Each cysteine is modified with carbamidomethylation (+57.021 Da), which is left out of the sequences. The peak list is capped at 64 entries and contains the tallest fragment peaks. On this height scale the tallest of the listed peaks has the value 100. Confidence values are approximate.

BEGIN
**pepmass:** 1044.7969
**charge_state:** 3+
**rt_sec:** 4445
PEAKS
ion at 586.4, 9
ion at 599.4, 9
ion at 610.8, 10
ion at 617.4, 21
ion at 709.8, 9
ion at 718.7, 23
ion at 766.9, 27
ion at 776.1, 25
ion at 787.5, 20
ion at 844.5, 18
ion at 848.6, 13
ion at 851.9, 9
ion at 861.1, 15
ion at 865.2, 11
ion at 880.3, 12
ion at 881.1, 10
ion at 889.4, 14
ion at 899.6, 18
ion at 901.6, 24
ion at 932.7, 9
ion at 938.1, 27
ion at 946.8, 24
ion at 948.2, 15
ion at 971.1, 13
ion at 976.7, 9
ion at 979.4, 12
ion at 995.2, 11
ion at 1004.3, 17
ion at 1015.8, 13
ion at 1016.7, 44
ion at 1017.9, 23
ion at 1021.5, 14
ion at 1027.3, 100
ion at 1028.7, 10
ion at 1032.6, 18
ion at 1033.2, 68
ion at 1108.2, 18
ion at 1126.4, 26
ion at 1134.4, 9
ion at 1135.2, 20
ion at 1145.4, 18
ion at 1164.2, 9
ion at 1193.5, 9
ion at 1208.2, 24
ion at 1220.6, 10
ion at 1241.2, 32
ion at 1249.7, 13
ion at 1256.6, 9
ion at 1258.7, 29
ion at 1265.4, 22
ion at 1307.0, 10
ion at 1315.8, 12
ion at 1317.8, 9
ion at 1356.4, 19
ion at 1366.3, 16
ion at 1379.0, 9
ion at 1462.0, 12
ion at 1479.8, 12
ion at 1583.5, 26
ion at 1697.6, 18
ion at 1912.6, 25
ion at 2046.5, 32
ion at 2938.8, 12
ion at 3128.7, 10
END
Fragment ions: 617.4 -> y6, 787.5 -> y8 +GL, 844.5 -> y9 +G, 901.6 -> y10 +G, 1016.7 -> y11 +N(deam), 1220.6 -> y13 +GF, 610.8 -> y13²⁺, 776.1 -> y16²⁺ +NTD, 861.1 -> y18²⁺ +GL, 889.4 -> y19²⁺ +G, 946.8 -> y20²⁺ +N, 1004.3 -> y21²⁺ +D, 1134.4 -> y24²⁺ +GGF, 1208.2 -> y25²⁺ +M(ox), 1265.4 -> y26²⁺ +N, 1379.0 -> y29²⁺ +GGL, 865.2 -> b9, 979.4 -> b11 +GG, 1126.4 -> b12 +F, 1241.2 -> b13 +D, 899.6 -> b19²⁺, 1145.4 -> b24²⁺, 1258.7 -> b27²⁺ +GGL, 1315.8 -> b28²⁺ +N, 1366.3 -> b29²⁺ +T, 1479.8 -> b32²⁺ +GGL, 599.4 -> y6-H2O, 766.9 -> y16-H2O²⁺, 851.9 -> y18-H2O²⁺, 995.2 -> y21-H2O²⁺, 586.4 -> b7-H2O, 948.2 -> b20-H2O²⁺, 976.7 -> b21-H2O²⁺, 1249.7 -> b27-H2O²⁺
First choice: GFN(deam)GGGLNM(ox)GGFDNGGLNTDGFN(deam)GGGLNTGGLR
Reliability: 0.65
Could also be: GFNGGGLN(deam)M(ox)GGFDNGGLNTDGFN(deam)GGGLNTGGLR 0.25
Localization is not certain.
Protein: Uncharacterized protein (NPIL_72661, A0A8X6MMH5)
Position in protein: 142-174
Taxon: Nephila pilipes
Observed mass: 3131.369 Da

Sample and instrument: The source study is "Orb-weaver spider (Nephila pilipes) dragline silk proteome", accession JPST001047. The material is from Nephila pilipes. Experimental condition: material: dragline silk. Digestion protease: trypsin. Data were collected on LTQ Orbitrap. Fragment m/z values are accurate only to about 0.5.